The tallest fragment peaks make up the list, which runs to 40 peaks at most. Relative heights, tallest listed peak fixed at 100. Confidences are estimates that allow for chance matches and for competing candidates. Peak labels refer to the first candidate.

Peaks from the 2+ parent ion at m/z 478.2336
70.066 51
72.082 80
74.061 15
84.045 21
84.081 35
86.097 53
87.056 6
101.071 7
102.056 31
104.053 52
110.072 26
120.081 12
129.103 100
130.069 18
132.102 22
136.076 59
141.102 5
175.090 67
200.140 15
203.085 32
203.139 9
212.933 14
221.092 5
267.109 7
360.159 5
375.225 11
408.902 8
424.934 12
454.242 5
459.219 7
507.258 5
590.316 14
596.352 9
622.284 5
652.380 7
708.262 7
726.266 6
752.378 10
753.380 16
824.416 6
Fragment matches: 84.081: immonium K-NH3, 86.097: immonium L/I, 104.053: immonium M, 132.102: y1, 136.076: immonium Y, 175.090: a2, 203.085: b2, 375.225: y3, 590.316: y6, 753.380: y7, 824.416: y8
What it could be:
* MAYGSAKDL (confidence 0.99)
Chemical formula: C41H66N10O14S; Calculated mass: 954.4481 Da; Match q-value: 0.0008; Measured neutral mass: 954.453 Da

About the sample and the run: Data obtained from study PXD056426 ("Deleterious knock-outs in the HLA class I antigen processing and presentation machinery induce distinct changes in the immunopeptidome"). Sampled organism(s): Homo sapiens. Sample conditions: strain: HAP1; material: cultured cells; extract: HLA class I immunopeptides (W6/32 immunoprecipitation). Peptides analyzed as is, no protease digest. The spectra come from Q Exactive HF, and fragmentation was by HCD.